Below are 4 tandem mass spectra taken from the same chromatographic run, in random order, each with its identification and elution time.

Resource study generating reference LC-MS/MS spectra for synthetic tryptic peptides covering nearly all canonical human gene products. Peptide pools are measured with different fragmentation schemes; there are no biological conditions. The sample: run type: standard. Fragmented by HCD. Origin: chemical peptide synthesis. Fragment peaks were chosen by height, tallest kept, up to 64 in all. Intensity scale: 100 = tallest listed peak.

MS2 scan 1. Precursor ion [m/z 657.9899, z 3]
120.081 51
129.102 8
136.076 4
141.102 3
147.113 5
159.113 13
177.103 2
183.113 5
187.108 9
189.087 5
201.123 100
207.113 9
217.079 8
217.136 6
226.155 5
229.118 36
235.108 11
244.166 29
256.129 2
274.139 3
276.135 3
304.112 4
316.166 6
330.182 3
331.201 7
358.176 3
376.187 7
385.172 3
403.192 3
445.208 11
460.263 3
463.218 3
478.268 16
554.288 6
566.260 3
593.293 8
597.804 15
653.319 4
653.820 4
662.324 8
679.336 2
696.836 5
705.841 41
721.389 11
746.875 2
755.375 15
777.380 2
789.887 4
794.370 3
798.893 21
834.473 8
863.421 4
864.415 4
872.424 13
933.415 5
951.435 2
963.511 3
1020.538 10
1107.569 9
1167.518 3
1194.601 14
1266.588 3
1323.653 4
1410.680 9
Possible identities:
1. DLFSVSESSGEIKDFSPK	firm
Fragment assignments:
120.081 51 imm. F
129.102 8 y1-H2O
136.076 4 unknown
141.102 3 unknown
147.113 5 y1
159.113 13 int. SV-CO
177.103 2 unknown
183.113 5 unknown
187.108 9 int. SV
189.087 5 unknown
201.123 100 a2
207.113 9 int. FS-CO
217.079 8 unknown
217.136 6 unknown
226.155 5 y2-H2O
229.118 36 b2
235.108 11 int. FS
244.166 29 y2
256.129 2 int. SVS-H2O
274.139 3 int. SVS
276.135 3 unknown
304.112 4 int. SES
316.166 6 unknown
330.182 3 unknown
331.201 7 y3
358.176 3 b3-H2O
376.187 7 b3
385.172 3 unknown
403.192 3 unknown
445.208 11 b4-H2O
460.263 3 unknown
463.218 3 b4
478.268 16 y4
554.288 6 y10^2+
566.260 3 unknown
593.293 8 y5
597.804 15 y11^2+
653.319 4 y12-H2O^2+
653.820 4 y12-H2O^2+ isotope
662.324 8 y12^2+
679.336 2 unknown
696.836 5 y13-H2O^2+
705.841 41 y13^2+
721.389 11 y6
746.875 2 unknown
755.375 15 y14^2+
777.380 2 unknown
789.887 4 y15-H2O^2+
794.370 3 unknown
798.893 21 y15^2+
834.473 8 y7
863.421 4 y16-H2O^2+
864.415 4 unknown
872.424 13 y16^2+
933.415 5 unknown
951.435 2 unknown
963.511 3 y8
1020.538 10 y9
1107.569 9 y10
1167.518 3 unknown
1194.601 14 y11
1266.588 3 unknown
1323.653 4 y12
1410.680 9 y13
RT (min): 42.8

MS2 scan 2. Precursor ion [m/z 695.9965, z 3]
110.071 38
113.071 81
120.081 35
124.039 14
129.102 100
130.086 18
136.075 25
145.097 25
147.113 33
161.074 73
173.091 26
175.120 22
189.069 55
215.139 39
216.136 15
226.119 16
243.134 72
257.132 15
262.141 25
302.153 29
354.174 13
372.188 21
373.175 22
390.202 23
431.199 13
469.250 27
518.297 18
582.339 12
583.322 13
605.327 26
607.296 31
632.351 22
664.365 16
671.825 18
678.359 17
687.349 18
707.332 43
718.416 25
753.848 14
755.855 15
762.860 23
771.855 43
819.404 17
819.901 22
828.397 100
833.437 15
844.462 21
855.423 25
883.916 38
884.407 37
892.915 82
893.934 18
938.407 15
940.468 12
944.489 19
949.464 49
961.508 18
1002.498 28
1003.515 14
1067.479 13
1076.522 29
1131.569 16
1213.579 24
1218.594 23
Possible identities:
1. GMLELEAEHDQDLSKQDK	firm
Fragment assignments:
110.071 38 imm. H
113.071 81 unknown
120.081 35 unknown
124.039 14 unknown
129.102 100 y1-H2O
130.086 18 y1-NH3
136.075 25 unknown
145.097 25 unknown
147.113 33 y1
161.074 73 a2
173.091 26 unknown
175.120 22 unknown
189.069 55 b2
215.139 39 int. LE-CO
216.136 15 int. SK
226.119 16 unknown
243.134 72 int. LE
257.132 15 unknown
262.141 25 y2
302.153 29 b3
354.174 13 unknown
372.188 21 y3-H2O
373.175 22 y3-NH3
390.202 23 y3
431.199 13 b4
469.250 27 unknown
518.297 18 y4
582.339 12 unknown
583.322 13 unknown
605.327 26 y5
607.296 31 y10^2+
632.351 22 unknown
664.365 16 unknown
671.825 18 y11^2+
678.359 17 unknown
687.349 18 unknown
707.332 43 y12^2+
718.416 25 y6
753.848 14 unknown
755.855 15 unknown
762.860 23 y13-H2O^2+
771.855 43 y13^2+
819.404 17 y14-H2O^2+
819.901 22 y14-H2O^2+ isotope
828.397 100 y14^2+
833.437 15 y7
844.462 21 unknown
855.423 25 unknown
883.916 38 y15-H2O^2+
884.407 37 y15-NH3^2+
892.915 82 y15^2+
893.934 18 unknown
938.407 15 unknown
940.468 12 y16-H2O^2+
944.489 19 unknown
949.464 49 y16^2+
961.508 18 y8
1002.498 28 unknown
1003.515 14 unknown
1067.479 13 unknown
1076.522 29 y9
1131.569 16 unknown
1213.579 24 y10
1218.594 23 unknown
RT (min): 29.5

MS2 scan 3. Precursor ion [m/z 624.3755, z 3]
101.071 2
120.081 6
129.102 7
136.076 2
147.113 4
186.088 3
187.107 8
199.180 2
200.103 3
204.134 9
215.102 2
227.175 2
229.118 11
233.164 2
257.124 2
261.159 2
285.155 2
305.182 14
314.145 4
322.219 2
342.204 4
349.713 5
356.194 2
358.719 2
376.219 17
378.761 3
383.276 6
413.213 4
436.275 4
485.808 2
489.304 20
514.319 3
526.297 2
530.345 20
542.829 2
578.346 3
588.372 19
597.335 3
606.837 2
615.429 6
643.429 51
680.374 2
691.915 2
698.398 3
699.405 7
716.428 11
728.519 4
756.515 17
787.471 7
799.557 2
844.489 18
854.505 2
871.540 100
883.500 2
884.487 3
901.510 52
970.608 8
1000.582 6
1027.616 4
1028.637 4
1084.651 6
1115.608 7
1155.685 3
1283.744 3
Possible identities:
1. RILFLLDVGGAQVLATGK	firm
Fragment assignments:
101.071 2 imm. Q
120.081 6 imm. F
129.102 7 y1-H2O
136.076 2 unknown
147.113 4 y1
186.088 3 int. GGA
187.107 8 y2-NH3
199.180 2 int. IL-CO
200.103 3 int. AQ
204.134 9 y2
215.102 2 int. DV
227.175 2 int. IL
229.118 11 int. LD
233.164 2 int. LF-CO
257.124 2 int. GAQ
261.159 2 int. LF
285.155 2 int. VGGA
305.182 14 y3
314.145 4 int. GGAQ
322.219 2 b5^2+
342.204 4 int. LLD
349.713 5 y7-H2O^2+
356.194 2 int. GAQV
358.719 2 y7^2+
376.219 17 y4
378.761 3 b6^2+
383.276 6 b3
413.213 4 unknown
436.275 4 b7^2+
485.808 2 b8^2+
489.304 20 y5
514.319 3 b9^2+
526.297 2 unknown
530.345 20 b4
542.829 2 b10^2+
578.346 3 b11^2+
588.372 19 y6
597.335 3 unknown
606.837 2 unknown
615.429 6 unknown
643.429 51 b5
680.374 2 unknown
691.915 2 b13^2+
698.398 3 unknown
699.405 7 y7-NH3
716.428 11 y7
728.519 4 a6
756.515 17 b6
787.471 7 y8
799.557 2 unknown
844.489 18 y9
854.505 2 b7-NH3
871.540 100 b7
883.500 2 y10-H2O
884.487 3 y10-NH3
901.510 52 y10
970.608 8 b8
1000.582 6 y11
1027.616 4 unknown
1028.637 4 unknown
1084.651 6 b10
1115.608 7 y12
1155.685 3 b11
1283.744 3 b12
RT (min): 52.5

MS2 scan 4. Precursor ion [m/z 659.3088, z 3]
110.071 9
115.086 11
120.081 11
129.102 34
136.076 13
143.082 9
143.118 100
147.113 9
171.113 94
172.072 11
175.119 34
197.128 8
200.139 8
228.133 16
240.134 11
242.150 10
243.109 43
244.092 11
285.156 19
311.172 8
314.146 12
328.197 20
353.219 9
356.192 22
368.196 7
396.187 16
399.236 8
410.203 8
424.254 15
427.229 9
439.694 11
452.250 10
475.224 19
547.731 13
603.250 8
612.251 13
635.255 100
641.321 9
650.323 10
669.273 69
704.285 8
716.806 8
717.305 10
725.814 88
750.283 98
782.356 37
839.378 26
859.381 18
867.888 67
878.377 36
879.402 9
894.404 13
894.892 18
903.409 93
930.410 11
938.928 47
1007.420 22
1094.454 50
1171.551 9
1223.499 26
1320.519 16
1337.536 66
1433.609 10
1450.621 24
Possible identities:
1. VAAGNLLNESEKDC[+57.0215]GQDR	firm
Fragment assignments:
110.071 9 unknown
115.086 11 int. AA-CO
120.081 11 unknown
129.102 34 unknown
136.076 13 unknown
143.082 9 int. AA
143.118 100 a2
147.113 9 unknown
171.113 94 b2
172.072 11 int. GN
175.119 34 y1
197.128 8 unknown
200.139 8 int. NL-CO
228.133 16 int. NL
240.134 11 unknown
242.150 10 b3
243.109 43 int. AGN
244.092 11 int. NE
285.156 19 int. GNL
311.172 8 unknown
314.146 12 int. AAGN
328.197 20 unknown
353.219 9 unknown
356.192 22 int. AGNL
368.196 7 unknown
396.187 16 b5-NH3
399.236 8 unknown
410.203 8 unknown
424.254 15 unknown
427.229 9 unknown
439.694 11 y7^2+
452.250 10 unknown
475.224 19 y4
547.731 13 y9^2+
603.250 8 y10-H2O^2+
612.251 13 y10^2+
635.255 100 y5
641.321 9 unknown
650.323 10 unknown
669.273 69 y11^2+
704.285 8 unknown
716.806 8 y12-H2O^2+
717.305 10 y12-NH3^2+
725.814 88 y12^2+
750.283 98 y6
782.356 37 y13^2+
839.378 26 y14^2+
859.381 18 y15-NH3^2+
867.888 67 y15^2+
878.377 36 y7
879.402 9 unknown
894.404 13 y16-H2O^2+
894.892 18 y16-NH3^2+
903.409 93 y16^2+
930.410 11 y17-NH3^2+
938.928 47 y17^2+
1007.420 22 y8
1094.454 50 y9
1171.551 9 unknown
1223.499 26 y10
1320.519 16 y11-NH3
1337.536 66 y11
1433.609 10 unknown
1450.621 24 y12
RT (min): 26.5